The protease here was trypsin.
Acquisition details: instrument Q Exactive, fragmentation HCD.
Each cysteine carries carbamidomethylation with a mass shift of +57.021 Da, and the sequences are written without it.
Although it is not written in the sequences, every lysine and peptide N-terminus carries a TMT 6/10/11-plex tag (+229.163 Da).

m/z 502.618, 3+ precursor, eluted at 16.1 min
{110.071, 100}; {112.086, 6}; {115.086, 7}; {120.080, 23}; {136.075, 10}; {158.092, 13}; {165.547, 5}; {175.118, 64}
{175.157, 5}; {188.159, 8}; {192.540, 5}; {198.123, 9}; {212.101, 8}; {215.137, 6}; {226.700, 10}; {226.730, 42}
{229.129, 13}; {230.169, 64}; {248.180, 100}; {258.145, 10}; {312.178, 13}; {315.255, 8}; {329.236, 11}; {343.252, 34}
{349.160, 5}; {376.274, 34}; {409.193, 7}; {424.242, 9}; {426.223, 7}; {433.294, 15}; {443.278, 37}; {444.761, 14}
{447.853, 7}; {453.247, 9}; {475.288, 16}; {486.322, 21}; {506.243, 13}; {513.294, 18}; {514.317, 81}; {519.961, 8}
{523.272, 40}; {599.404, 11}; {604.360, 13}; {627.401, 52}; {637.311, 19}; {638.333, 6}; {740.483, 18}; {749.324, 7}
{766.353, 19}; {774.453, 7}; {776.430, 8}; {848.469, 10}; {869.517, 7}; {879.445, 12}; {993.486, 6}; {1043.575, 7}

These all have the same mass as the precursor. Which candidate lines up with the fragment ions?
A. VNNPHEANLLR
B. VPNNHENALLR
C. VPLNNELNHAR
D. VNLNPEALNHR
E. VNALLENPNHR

VNALLENPNHR (E).

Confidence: 99%
Annotated peaks:
mz,ion
110.071,Imm-H
514.317,b3
230.169,intact tag
175.118,y1
627.401,b4
523.272,y4
443.278,b2
486.322,a3
637.311,y5
766.353,y6
740.483,b5
506.243,y4-NH3
312.178,y2
158.092,y1-NH3
879.445,y7
329.236,b1
599.404,a4
212.101,internal NP
869.517,b6
409.193,y3-NH3
749.324,y6-NH3
426.223,y3
112.086,Imm-R-NH3
349.160,internal PNH